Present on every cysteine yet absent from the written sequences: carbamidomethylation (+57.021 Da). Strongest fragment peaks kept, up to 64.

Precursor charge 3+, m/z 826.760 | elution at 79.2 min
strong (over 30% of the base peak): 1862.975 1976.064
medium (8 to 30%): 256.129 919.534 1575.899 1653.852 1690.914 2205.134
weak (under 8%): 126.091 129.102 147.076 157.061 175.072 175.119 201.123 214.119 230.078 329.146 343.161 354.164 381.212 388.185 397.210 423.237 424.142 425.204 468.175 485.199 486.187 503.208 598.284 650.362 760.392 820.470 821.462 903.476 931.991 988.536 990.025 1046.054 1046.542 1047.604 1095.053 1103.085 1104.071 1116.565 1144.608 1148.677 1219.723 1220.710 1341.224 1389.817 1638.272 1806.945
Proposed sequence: SSVNDIGDDWK(me)ATRVGINIFTR (55%) / SSVNDIGDDWKATR(me)VGINIFTR (30%)
Same sequence; the site is what is uncertain.
Organism: Gallus gallus
Measured neutral mass: 2477.258 Da
Ion assignments for the first candidate: a2 (147.08), b2-H2O (157.06), b2 (175.07), y1 (175.12), internal VN (214.12), internal ND (230.08), b3-H2O (256.13), internal VND (329.15), internal NDI (343.16), b4 (388.19), y3 (423.24), b5-H2O (485.20), b5-NH3 (486.19), b5 (503.21), b6-H2O (598.28), y5 (650.36), y7 (820.47), y15++ (903.48), y8 (919.53), y16++ (931.99), y17++ (988.54), y18++ (1046.05), y19++ (1103.09), y12 (1389.82), y13 (1575.90), y14 (1690.91), y16 (1862.98), y17 (1976.06), y19 (2205.13)

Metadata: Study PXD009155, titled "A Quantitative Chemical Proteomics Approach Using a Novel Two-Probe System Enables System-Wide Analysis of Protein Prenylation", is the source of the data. Organisms in this study: Homo sapiens and Mus musculus. Enzyme: trypsin. Analysis was carried out on Q Exactive.